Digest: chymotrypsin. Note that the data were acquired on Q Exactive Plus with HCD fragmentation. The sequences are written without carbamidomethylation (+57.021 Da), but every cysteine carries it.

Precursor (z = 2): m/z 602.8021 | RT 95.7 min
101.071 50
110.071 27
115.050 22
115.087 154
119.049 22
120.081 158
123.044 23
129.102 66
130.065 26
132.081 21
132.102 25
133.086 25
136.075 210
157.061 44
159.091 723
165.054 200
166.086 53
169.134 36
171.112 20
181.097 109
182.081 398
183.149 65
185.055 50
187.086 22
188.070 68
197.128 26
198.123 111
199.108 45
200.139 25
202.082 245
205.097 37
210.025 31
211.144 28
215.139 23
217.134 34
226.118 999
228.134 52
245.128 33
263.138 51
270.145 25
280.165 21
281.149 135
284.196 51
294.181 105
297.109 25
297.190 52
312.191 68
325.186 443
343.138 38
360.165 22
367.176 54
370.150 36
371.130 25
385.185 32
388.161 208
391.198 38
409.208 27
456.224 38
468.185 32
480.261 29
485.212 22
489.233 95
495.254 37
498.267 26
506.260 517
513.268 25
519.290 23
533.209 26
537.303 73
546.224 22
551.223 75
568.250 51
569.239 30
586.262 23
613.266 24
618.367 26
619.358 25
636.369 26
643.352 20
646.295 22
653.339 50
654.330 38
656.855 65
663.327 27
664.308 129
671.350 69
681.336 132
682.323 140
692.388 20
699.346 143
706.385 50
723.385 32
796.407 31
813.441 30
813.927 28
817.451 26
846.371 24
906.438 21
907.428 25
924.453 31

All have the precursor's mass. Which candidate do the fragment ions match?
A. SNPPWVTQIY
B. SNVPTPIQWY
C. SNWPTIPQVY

Choice C, SNWPTIPQVY.

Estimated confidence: near certain
Ions assigned:
m/z 101.071: imm Q
m/z 136.075: imm Y
m/z 159.091: imm W
m/z 171.112: PT-CO internal
m/z 181.097: PT-H2O internal
m/z 182.081: y1
m/z 183.149: IP-CO internal
m/z 185.055: b2-NH3
m/z 197.128: TI-H2O internal
m/z 198.123: PQ-CO internal
m/z 199.108: PT internal
m/z 200.139: QV-CO internal
m/z 202.082: b2
m/z 211.144: IP internal
m/z 215.139: TI internal
m/z 226.118: PQ internal
m/z 228.134: QV internal
m/z 263.138: y2-H2O
m/z 281.149: y2
m/z 294.181: PTI-H2O internal
m/z 312.191: PTI internal
m/z 325.186: PQV internal
m/z 360.165: a3
m/z 367.176: WPT-H2O internal
m/z 370.150: b3-H2O
m/z 371.130: b3-NH3
m/z 385.185: WPT internal
m/z 388.161: b3
m/z 391.198: y3-H2O
m/z 409.208: y3
m/z 468.185: b4-NH3
m/z 485.212: b4
m/z 489.233: y4-NH3
m/z 498.267: WPTI internal
m/z 506.260: y4
m/z 537.303: PTIPQ internal
m/z 568.250: b5-H2O
m/z 569.239: b5-NH3
m/z 586.262: b5
m/z 636.369: PTIPQV internal
m/z 671.350: a6
m/z 681.336: b6-H2O
m/z 682.323: b6-NH3
m/z 699.346: b6
m/z 817.451: y7
m/z 906.438: b8-H2O
m/z 907.428: b8-NH3
m/z 924.453: b8